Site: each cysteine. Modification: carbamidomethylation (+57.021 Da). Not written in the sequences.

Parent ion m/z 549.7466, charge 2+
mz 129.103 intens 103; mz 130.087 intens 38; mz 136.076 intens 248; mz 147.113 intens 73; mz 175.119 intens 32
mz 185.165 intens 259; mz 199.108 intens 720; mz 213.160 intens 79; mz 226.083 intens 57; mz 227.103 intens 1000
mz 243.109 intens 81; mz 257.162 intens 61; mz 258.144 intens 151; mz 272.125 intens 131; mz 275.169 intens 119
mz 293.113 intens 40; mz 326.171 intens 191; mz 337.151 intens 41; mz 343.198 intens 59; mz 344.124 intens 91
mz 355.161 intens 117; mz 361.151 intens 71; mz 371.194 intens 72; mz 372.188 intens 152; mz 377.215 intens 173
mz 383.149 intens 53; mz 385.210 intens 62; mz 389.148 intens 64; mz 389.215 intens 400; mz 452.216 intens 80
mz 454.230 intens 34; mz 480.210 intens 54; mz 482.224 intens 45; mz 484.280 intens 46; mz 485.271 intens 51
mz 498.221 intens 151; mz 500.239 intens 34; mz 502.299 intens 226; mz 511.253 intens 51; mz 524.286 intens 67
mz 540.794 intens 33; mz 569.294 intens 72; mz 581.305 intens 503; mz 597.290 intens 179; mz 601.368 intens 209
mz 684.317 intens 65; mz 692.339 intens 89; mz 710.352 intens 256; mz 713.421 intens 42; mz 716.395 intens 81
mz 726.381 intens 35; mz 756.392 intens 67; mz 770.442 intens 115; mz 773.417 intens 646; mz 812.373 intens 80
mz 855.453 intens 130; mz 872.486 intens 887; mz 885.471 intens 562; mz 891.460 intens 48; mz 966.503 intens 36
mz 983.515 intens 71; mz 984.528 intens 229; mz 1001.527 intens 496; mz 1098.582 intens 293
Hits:
#1 [Gln->pyro-Glu]-QNYEGFTTR, probability 0.90
Formula: C48H67N13O17; Precursor error: +0.8 ppm; Share of listed intensity explained: 14%; Cleavages seen: 6 of 8; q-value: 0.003; Neutral mass: 1097.479 Da
Peak identities:
mz 129.103 intens 103 = ?; mz 130.087 intens 38 = ?; mz 136.076 intens 248 = Y immonium; mz 147.113 intens 73 = ?; mz 175.119 intens 32 = y1
mz 185.165 intens 259 = ?; mz 199.108 intens 720 = ?; mz 213.160 intens 79 = ?; mz 226.083 intens 57 = b2; mz 227.103 intens 1000 = ?
mz 243.109 intens 81 = ?; mz 257.162 intens 61 = ?; mz 258.144 intens 151 = ?; mz 272.125 intens 131 = ?; mz 275.169 intens 119 = ?
mz 293.113 intens 40 = ?; mz 326.171 intens 191 = ?; mz 337.151 intens 41 = ?; mz 343.198 intens 59 = ?; mz 344.124 intens 91 = ?
mz 355.161 intens 117 = ?; mz 361.151 intens 71 = a3; mz 371.194 intens 72 = ?; mz 372.188 intens 152 = ?; mz 377.215 intens 173 = y3
mz 383.149 intens 53 = ?; mz 385.210 intens 62 = ?; mz 389.148 intens 64 = b3; mz 389.215 intens 400 = ?; mz 452.216 intens 80 = ?
mz 454.230 intens 34 = ?; mz 480.210 intens 54 = ?; mz 482.224 intens 45 = ?; mz 484.280 intens 46 = ?; mz 485.271 intens 51 = ?
mz 498.221 intens 151 = ?; mz 500.239 intens 34 = ?; mz 502.299 intens 226 = ?; mz 511.253 intens 51 = ?; mz 524.286 intens 67 = y4
mz 540.794 intens 33 = ?; mz 569.294 intens 72 = ?; mz 581.305 intens 503 = y5; mz 597.290 intens 179 = ?; mz 601.368 intens 209 = ?
mz 684.317 intens 65 = ?; mz 692.339 intens 89 = y6-H2O; mz 710.352 intens 256 = y6; mz 713.421 intens 42 = ?; mz 716.395 intens 81 = ?
mz 726.381 intens 35 = ?; mz 756.392 intens 67 = ?; mz 770.442 intens 115 = ?; mz 773.417 intens 646 = ?; mz 812.373 intens 80 = ?
mz 855.453 intens 130 = ?; mz 872.486 intens 887 = ?; mz 885.471 intens 562 = ?; mz 891.460 intens 48 = ?; mz 966.503 intens 36 = ?
mz 983.515 intens 71 = ?; mz 984.528 intens 229 = ?; mz 1001.527 intens 496 = ?; mz 1098.582 intens 293 = ?

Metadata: The study's record names Spodoptera frugiperda and Trichoplusia ni. Sample details: strain: High Five; material: cells; extract: tryptic peptides, high pH reversed-phase prefractionated; method: MaxQuant Andromeda peak list, HCD FTMS. The digestion used trypsin. Fragment m/z values are singly charged equivalents where a charge could be assigned, and as recorded otherwise.